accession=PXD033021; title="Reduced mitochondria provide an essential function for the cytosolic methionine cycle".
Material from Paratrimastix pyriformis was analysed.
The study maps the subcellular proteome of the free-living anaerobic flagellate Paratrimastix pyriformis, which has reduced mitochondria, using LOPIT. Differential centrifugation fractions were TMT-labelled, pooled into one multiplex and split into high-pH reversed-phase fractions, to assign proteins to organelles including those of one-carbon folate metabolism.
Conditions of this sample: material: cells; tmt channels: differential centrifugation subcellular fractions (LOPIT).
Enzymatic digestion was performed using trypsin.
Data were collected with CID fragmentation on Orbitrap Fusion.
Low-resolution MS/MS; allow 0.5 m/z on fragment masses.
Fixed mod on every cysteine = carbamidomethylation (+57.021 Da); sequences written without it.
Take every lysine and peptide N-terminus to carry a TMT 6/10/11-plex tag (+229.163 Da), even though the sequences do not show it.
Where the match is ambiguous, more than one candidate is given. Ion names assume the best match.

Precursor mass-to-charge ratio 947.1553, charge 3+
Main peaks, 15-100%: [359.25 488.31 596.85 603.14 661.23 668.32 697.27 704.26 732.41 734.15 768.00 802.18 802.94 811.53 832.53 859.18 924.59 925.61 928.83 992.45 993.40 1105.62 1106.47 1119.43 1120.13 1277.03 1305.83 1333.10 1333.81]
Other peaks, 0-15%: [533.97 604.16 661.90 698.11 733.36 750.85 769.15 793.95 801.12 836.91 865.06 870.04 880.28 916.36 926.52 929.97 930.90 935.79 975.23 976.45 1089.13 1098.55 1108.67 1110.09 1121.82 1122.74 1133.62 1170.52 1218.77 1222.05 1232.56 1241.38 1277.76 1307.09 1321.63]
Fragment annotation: 359.25: y3, 488.31: y4, 603.14: y5, 704.26: y6, 832.53: y7, 992.45: y8, 1105.62: y9, 1218.77: y10, 1305.83: y11, 668.32: b6, 880.28: b8, 596.85: b12^2+, 1321.63: b13, 661.23: b13^2+, 697.27: b14^2+, 732.41: b15^2+, 768.00: b16^2+, 811.53: b17^2+, 1119.43: b22^2+, 1277.03: b25^2+, 1333.10: b26^2+, 859.18: b18-H2O^2+, 1110.09: b22-H2O^2+, 1121.82: b11 or y22^2+, 1241.38: b24^2+ or y25^2+, 1106.47: y9 isotope
Putative peptide: AGPAAAPDLGAAEAAASLLCQTDEAIR [secure, 99%]
Error: +2.0 ppm | Cleavages seen: 17 of 26 | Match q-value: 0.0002 | Protein match: VPS9 domain-containing protein (PAPYR_9618, A0ABQ8U9N2) | Residues: 635-661 | Observed mass: 2838.444 Da